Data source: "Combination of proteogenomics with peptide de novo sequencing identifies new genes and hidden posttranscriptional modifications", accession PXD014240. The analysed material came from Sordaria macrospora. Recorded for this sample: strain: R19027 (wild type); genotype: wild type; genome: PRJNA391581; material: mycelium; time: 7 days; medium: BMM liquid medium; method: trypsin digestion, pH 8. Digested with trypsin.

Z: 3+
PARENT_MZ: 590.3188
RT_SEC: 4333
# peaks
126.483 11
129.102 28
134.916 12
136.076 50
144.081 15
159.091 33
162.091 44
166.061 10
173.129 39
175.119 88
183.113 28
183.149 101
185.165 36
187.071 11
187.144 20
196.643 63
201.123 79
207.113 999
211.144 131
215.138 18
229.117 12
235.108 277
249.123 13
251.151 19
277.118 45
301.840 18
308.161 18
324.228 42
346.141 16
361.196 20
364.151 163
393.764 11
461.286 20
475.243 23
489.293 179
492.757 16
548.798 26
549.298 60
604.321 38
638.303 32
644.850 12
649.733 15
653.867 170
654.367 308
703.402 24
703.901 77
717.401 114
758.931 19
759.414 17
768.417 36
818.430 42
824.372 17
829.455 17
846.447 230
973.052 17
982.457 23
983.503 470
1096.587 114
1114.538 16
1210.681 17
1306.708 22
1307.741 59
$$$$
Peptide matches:
1) SFEVPLLHELDKWR (very high)
Error: +2.1 ppm | Protein: IVY1 protein (SMACR_05470, A0A8S8ZIE2) | Residues: 177-190 | Organism: Sordaria macrospora | Precursor neutral mass: 1767.935 Da | Residues the ladder does not order: S1-F2, P5-L6
Ion assignments: 159.09: imm(W); 175.12: y1; 183.15: int. PL-CO; 201.12: int. EV-CO; 207.11: a2; 211.14: int. PL; 229.12: int. EV; 235.11: b2; 249.12: int. FE-CO; 251.15: int. LH; 277.12: int. FE; 324.23: int. PLL; 346.14: b3-H2O; 361.20: y2; 364.15: b3; 461.29: int. PLLH; 489.29: y3; 548.80: y8²⁺; 604.32: y4; 653.87: y10²⁺; 703.40: y11²⁺; 717.40: y5; 759.41: y12-NH3²⁺; 846.45: y6; 983.50: y7; 1096.59: y8